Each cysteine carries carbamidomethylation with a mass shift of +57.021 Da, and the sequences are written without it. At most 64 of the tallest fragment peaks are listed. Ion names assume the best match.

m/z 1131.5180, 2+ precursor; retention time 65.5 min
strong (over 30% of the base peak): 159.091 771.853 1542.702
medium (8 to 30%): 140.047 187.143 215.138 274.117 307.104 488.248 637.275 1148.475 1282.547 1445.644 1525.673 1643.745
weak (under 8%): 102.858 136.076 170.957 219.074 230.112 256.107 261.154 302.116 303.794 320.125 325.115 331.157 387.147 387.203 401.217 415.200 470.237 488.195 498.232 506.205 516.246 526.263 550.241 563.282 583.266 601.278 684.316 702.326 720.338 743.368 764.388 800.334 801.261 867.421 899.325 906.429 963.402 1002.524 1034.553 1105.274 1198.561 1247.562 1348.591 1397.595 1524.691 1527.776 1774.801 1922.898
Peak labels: 136.076 = immonium Y | 159.091 = immonium W | 187.143 = a2 | 215.138 = b2 | 256.107 = WS-H2O internal | 261.154 = y2 | 274.117 = WS internal | 302.116 = SMT-H2O internal | 320.125 = SMT internal | 387.203 = IWS internal | 401.217 = b3 | 470.237 = b4-H2O | 488.248 = b4 | 506.205 = WSMT internal | 550.241 = y5 | 601.278 = b5-H2O | 637.275 = y6 | 702.326 = b6-H2O | 720.338 = b6 | 771.853 = y14^2 | 800.334 = y7 | 963.402 = y8 | 1148.475 = y10 | 1247.562 = y11 | 1348.591 = y12 | 1445.644 = y13 | 1524.691 = y14-H2O | 1525.673 = y14-NH3 | 1542.702 = y14 | 1643.745 = y15 | 1774.801 = y16
Putative IDs: {"TIWSMTPPTVNAYYSSSDNK": "very high"}
Monoisotopic mass: 2261.0310 Da; Error: -4.2 ppm; Bonds covered: 14 of 19; Protein: Endothelin-converting enzyme homolog isoform X1 (LOC116305239, A0A6P8IYD3); Location: 573-592; Observed mass: 2261.021 Da; Order taken from the database: T1-I2, N11-A12, S16-D18, N19-K20

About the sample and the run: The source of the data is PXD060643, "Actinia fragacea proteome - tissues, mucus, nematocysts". organism=Actinia fragacea. Experimental condition: material: nematocysts; extract: SDT buffer protein extract, trypsin digest. The enzyme used for digestion was trypsin. Instrument used: Q Exactive HF.